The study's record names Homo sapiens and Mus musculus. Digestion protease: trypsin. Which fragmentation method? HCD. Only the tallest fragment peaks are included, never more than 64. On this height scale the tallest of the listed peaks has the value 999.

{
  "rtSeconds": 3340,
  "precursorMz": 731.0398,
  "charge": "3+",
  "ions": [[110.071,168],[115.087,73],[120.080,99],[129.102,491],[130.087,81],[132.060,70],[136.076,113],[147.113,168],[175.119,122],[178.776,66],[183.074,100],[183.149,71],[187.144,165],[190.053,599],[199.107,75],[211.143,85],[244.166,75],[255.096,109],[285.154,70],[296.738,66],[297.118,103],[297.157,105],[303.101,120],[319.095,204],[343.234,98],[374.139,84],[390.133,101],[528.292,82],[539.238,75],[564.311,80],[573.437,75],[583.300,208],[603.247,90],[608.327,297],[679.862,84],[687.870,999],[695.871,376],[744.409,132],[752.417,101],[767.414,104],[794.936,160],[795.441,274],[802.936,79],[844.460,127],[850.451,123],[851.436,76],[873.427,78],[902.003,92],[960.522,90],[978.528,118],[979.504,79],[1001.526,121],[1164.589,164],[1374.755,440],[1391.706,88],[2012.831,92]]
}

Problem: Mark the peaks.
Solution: imm. H (110.071); y1 (175.119); int IP-CO (183.149); b1 (190.053); int IP (211.143); b2-CH4SO (255.096); int ANV (285.154); b2 (319.095); b3 (390.133); b5 (603.247); y6 (608.327); y12++ (687.870); y13++ (744.409); int PIWQNK (767.414); y14++ (794.936); y14++ isotope (795.441); y15++ (844.460); y8 (850.451); y9 (978.528); y18++ (1001.526); y10 (1164.589); y12 (1374.755)

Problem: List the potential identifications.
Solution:
  [Acetyl]-M[Oxidation]EANVTIPIWQNKPHGAAR (high, 99%)

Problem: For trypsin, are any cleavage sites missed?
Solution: Missed cleavages: none.

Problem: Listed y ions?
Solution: y1, y6, y8, y9, y10, y12, y13, y14, y15 and y18.

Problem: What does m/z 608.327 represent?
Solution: m/z 608.327, ion y6, the last 6 residues (PHGAAR), charge 1+.